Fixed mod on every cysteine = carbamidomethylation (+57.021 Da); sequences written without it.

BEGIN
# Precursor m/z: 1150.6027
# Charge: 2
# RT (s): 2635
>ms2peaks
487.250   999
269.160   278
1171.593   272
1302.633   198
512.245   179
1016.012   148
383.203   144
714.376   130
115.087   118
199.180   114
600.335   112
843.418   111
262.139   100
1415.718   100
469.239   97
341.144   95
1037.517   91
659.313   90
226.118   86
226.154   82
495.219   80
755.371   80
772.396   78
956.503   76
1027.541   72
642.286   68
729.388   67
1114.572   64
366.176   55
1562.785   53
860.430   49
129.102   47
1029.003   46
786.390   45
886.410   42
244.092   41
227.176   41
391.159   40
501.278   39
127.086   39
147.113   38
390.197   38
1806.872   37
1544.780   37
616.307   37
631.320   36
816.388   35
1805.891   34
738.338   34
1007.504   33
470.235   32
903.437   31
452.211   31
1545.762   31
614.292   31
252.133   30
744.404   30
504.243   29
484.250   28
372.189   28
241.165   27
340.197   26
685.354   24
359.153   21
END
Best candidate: LIPK(carb)NEFLMGSALENLPQDK
P(correct): 0.90
Alternatives: none
PTMs: carbamylation on K4
Chemical formula: C102H166N26O32S
Cleavages seen: 16 of 19
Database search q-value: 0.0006
Measured neutral mass: 2299.191 Da
Fragment annotation: 129.102 y1-H2O, 147.113 y1, 199.180 a2, 226.118 internal PQ, 227.176 b2, 241.165 internal PK(carb)-CO, 244.092 internal NE, 262.139 y2, 269.160 internal PK(carb), 341.144 internal PQD, 372.189 y3-H2O, 383.203 internal PK(carb)N, 390.197 y3, 391.159 internal NEF, 469.239 y4-H2O, 487.250 y4, 504.243 internal NEFL, 512.245 internal PK(carb)NE, 600.335 y5, 659.313 internal PK(carb)NEF, 714.376 y6, 729.388 b13^2, 772.396 internal PK(carb)NEFL, 843.418 y7, 903.437 y16^2, 956.503 y8, 1027.541 y9, 1029.003 y18-NH3^2, 1037.517 y18^2, 1114.572 y10, 1171.593 y11, 1302.633 y12, 1415.718 y13, 1544.780 y14-H2O, 1545.762 y14-NH3, 1562.785 y14

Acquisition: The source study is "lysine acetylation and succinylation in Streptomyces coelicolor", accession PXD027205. The sample is from Streptomyces coelicolor. Sample conditions: strain: M145; material: mycelium cells; medium: TSB with 50 mM glucose; time: log phase, 2 days. Digest: trypsin. Mass spectrometer Q Exactive HF-X, fragmentation HCD.